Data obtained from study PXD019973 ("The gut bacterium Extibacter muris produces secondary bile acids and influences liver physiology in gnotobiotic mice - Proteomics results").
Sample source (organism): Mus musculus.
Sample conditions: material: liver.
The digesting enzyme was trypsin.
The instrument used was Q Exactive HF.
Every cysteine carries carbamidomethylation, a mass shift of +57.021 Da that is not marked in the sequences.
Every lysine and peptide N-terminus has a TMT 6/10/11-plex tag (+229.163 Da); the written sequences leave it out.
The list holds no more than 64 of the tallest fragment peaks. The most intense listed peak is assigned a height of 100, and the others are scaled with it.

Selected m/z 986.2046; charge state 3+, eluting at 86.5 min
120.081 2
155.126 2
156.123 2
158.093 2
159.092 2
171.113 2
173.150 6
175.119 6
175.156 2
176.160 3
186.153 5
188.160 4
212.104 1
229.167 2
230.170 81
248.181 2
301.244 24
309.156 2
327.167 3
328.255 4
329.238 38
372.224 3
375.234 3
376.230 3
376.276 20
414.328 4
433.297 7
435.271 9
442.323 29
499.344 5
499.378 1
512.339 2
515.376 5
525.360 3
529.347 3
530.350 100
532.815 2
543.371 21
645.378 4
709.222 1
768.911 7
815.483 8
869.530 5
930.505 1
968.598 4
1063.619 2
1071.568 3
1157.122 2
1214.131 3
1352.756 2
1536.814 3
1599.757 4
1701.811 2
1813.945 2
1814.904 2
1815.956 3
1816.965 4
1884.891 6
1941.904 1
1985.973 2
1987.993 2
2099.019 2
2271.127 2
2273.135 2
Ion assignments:
y1 +K 376.276
y2 +G 433.297
y3 +P 530.350
y4 +D 645.378
y6 +GL 815.483
y7 +D 930.505
b1 +V 329.238
b2 +L 442.323
b3 +T 543.371
b6 +PTQ 869.530
b7 +V 968.598
b17^2 1071.568
b20^2 +GLD 1214.131
y3-H2O 512.339
b3-H2O 525.360
b10-NH3 1352.756
a1 301.244
a2 414.328
a3 515.376
internal GL 171.113
internal PTQ-H2O 309.156
internal PTQ 327.167
immonium W 159.092
whole tag 230.170
Candidates, best first:
  VLTPTQVMNRPSSISWDGLDPGK (confidence 0.99)
Modifications: only the fixed ones; Mass error: +0.9 ppm; Matched intensity: 76%; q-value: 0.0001; Source protein: Phosphatidylethanolamine-binding protein 1 (Pebp1, P70296); Location: 40-62; Species: Mus musculus